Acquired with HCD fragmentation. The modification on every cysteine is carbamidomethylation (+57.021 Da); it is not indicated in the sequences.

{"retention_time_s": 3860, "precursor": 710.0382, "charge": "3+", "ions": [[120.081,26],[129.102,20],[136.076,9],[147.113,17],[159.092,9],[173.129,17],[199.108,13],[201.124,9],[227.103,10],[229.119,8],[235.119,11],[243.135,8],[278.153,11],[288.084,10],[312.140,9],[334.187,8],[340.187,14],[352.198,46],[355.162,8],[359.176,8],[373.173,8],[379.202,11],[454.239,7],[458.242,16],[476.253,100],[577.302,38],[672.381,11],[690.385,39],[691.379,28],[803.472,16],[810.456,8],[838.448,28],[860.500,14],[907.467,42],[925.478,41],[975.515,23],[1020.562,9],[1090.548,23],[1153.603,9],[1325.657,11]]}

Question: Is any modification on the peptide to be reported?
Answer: Yes. On the peptide: deamidation on N11.

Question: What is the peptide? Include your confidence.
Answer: TLHPELFSIDN[+0.9840]GLLTPTMK
Posterior probability: 99%
Runners-up: nothing close

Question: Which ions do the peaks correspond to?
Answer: 120.08 imm(F) | 129.10 y1-H2O | 147.11 y1 | 173.13 int(SI-CO) | 199.11 int(TP) | 201.12 int(SI) | 227.10 int(PE) | 229.12 int(ID) | 235.12 int(HP) | 243.14 int(EL) | 278.15 y2 | 288.08 int(DN[+0.9840]G) | 334.19 b3-H2O | 340.19 int(PEL) | 352.20 b3 | 379.20 y3 | 454.24 b8-H2O 2+ | 458.24 y4-H2O | 476.25 y4 | 577.30 y5 | 672.38 y6-H2O | 690.39 y6 | 691.38 b6 | 803.47 y7 | 810.46 a7 | 838.45 b7 | 860.50 y8 | 907.47 b8-H2O | 925.48 b8 | 975.52 y9 | 1020.56 b9-H2O | 1090.55 y10